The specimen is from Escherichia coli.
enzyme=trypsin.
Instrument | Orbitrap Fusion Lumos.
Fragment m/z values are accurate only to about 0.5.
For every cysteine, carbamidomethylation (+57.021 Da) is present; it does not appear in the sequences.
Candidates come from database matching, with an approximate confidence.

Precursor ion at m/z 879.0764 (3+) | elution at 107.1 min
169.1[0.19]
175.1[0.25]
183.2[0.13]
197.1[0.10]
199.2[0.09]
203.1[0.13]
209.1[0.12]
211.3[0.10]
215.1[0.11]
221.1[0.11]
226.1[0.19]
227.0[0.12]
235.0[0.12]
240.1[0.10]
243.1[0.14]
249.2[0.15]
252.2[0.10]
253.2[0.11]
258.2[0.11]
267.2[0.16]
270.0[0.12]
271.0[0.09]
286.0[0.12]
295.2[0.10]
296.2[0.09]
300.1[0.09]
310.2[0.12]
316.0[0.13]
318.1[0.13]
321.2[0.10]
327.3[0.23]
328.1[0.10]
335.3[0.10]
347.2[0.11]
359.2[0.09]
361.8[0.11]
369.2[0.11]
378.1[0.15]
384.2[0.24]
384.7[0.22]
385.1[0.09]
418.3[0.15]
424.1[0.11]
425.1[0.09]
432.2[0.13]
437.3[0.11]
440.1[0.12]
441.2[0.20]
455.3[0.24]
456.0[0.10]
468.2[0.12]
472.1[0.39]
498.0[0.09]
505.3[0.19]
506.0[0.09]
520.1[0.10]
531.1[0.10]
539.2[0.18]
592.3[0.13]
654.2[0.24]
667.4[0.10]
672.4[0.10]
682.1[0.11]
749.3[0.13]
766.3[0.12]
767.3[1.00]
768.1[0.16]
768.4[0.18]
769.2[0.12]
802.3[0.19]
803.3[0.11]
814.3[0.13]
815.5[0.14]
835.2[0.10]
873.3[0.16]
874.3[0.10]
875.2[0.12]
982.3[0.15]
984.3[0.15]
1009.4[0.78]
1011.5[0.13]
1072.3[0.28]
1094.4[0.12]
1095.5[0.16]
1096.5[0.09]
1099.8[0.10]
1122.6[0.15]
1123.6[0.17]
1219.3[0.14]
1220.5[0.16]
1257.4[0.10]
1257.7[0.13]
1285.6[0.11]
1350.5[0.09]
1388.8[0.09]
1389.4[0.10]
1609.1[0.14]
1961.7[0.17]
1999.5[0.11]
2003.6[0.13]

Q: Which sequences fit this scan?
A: LGRNPNDIELYMFAQANSEHCR
Confidence: 0.98

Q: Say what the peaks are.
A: 175.1: y1+ | 221.1: b4++ | 310.2: b3-NH3+ | 327.3: b3+ | 384.2: b7++ | 424.1: b4-NH3+ | 437.3: y7++ | 441.2: b4+ | 472.1: y3+ | 505.3: b9++ or y12+++ | 749.3: b7-H2O+ | 767.3: b7+ | 802.3: y6+ | 803.3: y6+ isotope | 814.3: y13++ | 873.3: y7+ | 874.3: y7+ isotope | 984.3: y8-NH3+ | 1009.4: b9+ | 1072.3: y9+ | 1122.6: b10+ | 1219.3: y10+ | 1285.6: b11+ | 1350.5: y11+

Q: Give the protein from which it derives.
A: Phosphoribosylformylglycinamidine synthase (purL, Q8XA46), residues 197 to 218.

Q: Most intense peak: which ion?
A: mz=767.3; ion=b7+; description=the first 7 residues (LGRNPND), charge 1+